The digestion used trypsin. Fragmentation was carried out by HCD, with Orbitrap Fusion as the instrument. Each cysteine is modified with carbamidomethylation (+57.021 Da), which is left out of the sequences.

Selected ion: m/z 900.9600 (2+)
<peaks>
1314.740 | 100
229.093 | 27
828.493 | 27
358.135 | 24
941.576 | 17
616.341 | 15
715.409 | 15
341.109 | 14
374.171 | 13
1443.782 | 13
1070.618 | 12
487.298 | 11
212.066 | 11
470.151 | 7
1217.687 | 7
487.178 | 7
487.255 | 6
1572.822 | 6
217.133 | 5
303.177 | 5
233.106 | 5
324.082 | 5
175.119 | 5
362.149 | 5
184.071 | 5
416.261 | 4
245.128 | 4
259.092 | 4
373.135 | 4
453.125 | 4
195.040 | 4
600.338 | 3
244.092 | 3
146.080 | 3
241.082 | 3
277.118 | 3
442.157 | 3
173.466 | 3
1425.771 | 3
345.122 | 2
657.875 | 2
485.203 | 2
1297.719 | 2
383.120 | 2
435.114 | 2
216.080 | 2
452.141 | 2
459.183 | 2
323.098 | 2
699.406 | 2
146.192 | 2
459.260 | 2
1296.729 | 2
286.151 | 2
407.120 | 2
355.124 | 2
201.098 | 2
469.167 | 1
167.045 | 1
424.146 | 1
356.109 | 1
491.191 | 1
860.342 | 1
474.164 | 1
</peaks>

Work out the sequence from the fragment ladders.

With a charge of 2+, the precursor at m/z 900.9600 amounts to 1799.905 Da as a neutral molecule.

We read the y series from the C-terminus, starting from water plus a proton (19.018):
y1 175.119: +156.101 = R
y2 303.177: +128.058 = Q
y3 416.261: +113.084 = L/I
y4 487.298: +71.037 = A
y5 616.341: +129.043 = E
y6 715.409: +99.068 = V
y7 828.493: +113.084 = L/I
y8 941.576: +113.083 = L/I
y9 1070.618: +129.042 = E
y10 1217.687: +147.069 = F
y11 1314.740: +97.053 = P
y12 1443.782: +129.042 = E
y13 1572.822: +129.040 = E
From the last y ion to the intact peptide (MH+): 228.09 = a gap that may be M + P, or N + N (this step gives no order)

b series, reading in from the N-terminus, initial value a proton (1.007):
b2 229.093: +228.086 = a gap that may be M + P, or N + N (this step gives no order)
b3 358.135: +129.042 = E
b4 487.178: +129.043 = E
b ion 860.342: +373.164 = residues not identified by this step

The steps fix <gap 228.086>EEPFELLVEALQR, where a mass stands for residues that they leave open. Any L could be I.

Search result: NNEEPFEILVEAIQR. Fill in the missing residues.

NN weighs 228.086, for the gap of 228.086.
Calculated mass 1799.905 Da; observed 1799.905 Da.

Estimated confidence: 0.99
Ion assignments: 175.119 = y1, 201.098 = a2, 212.066 = b2-NH3, 217.133 = PF-CO internal, 229.093 = b2, 241.082 = EE-H2O internal, 244.092 = NE internal, 245.128 = PF internal, 259.092 = EE internal, 277.118 = FE internal, 286.151 = y2-NH3, 303.177 = y2, 341.109 = b3-NH3, 355.124 = NEE-H2O internal, 358.135 = b3, 373.135 = NEE internal, 374.171 = EPF internal, 416.261 = y3, 459.183 = a4, 469.167 = b4-H2O, 470.151 = b4-NH3, 487.178 = b4, 487.255 = PFEI internal, 487.298 = y4, 600.338 = y10-H2O++, 616.341 = y5, 657.875 = y11++, 699.406 = PFEILV internal, 715.409 = y6, 828.493 = y7, 860.342 = b7, 941.576 = y8, 1070.618 = y9, 1217.687 = y10, 1296.729 = y11-H2O, 1297.719 = y11-NH3, 1314.740 = y11, 1425.771 = y12-H2O, 1443.782 = y12, 1572.822 = y13